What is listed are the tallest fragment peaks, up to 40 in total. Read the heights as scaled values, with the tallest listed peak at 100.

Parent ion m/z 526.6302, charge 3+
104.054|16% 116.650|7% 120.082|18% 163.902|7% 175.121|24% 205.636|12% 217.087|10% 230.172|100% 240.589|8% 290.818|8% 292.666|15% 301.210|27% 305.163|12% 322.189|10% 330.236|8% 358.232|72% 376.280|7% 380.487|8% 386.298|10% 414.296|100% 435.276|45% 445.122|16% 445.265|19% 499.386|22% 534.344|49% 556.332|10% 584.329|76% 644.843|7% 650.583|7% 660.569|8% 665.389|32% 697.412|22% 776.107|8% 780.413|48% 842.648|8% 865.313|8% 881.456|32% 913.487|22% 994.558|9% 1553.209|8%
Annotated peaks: y1 +R 175.121; y2 +F 322.189; y3 +I 435.276; y4 +V 534.344; y5 +M 665.389; y6 +D 780.413; y7 +T 881.456; y8 +L 994.558; b1 +(+229.16)-Q 358.232; b3 +PE 584.329; b4 +L 697.412; b6 +TD 913.487; y2-NH3 305.163; a1 330.236; a3 556.332; immonium M 104.054; immonium F 120.082; whole tag 230.172
Top candidate: (+229.16)-QPELTDMVIFR - confident
Mods: a TMT 6/10/11-plex tag on the N-terminus
Elemental formula: C68[13C]4H117N16[15N]O20S
Matched intensity: 65%
Observed mass: 1576.869 Da
Order taken from the database: P2-E3

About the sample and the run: The digestion used trypsin. Ions fragmented via HCD.